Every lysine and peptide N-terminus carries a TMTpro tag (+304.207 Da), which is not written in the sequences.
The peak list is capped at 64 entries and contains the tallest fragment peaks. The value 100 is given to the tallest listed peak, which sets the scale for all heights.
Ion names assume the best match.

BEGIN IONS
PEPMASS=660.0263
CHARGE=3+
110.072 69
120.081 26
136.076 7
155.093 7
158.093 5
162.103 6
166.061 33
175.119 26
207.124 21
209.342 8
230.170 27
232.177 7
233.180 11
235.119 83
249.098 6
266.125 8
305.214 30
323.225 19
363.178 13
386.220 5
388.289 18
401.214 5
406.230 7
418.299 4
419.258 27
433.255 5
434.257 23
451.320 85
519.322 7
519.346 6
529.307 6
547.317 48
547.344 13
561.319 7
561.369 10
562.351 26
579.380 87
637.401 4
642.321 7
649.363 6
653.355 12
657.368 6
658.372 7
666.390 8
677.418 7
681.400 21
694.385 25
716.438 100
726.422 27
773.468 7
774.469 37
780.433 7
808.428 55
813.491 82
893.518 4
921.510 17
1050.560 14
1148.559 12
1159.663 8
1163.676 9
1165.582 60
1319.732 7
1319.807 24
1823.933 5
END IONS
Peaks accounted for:
y3	716.44
y2	579.38
y1	451.32
int(PH)	235.12
y4	813.49
imm. H	110.07
b7	1165.58
b4	808.43
b2	547.32
intact tag	305.21
b1	419.26
imm. F	120.08
y2-NH3	562.35
b3	694.39
int(PH-CO)	207.12
b5	921.51
b6	1050.56
int(PHQ)	363.18
b7-NH3	1148.56
y2-H2O	561.37
int(HQ)	266.13
a3	666.39
a2	519.32
a4	780.43
b2-H2O	529.31
a5	893.52
ID: NQFNLEDPHQK - 99%
Mods: only the fixed ones
Error: +0.3 ppm
Intensity explained: 67%
Bond coverage: 10 of 10
Species: Homo sapiens
Order not shown by the fragments: none

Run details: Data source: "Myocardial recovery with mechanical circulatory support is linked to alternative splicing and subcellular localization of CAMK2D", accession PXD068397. The material is from Homo sapiens. Enzymatic digestion was performed using trypsin. Mass spectrometer: Q Exactive HF-X. Fragment peaks have been charge-reduced to 1+ wherever their charge could be determined.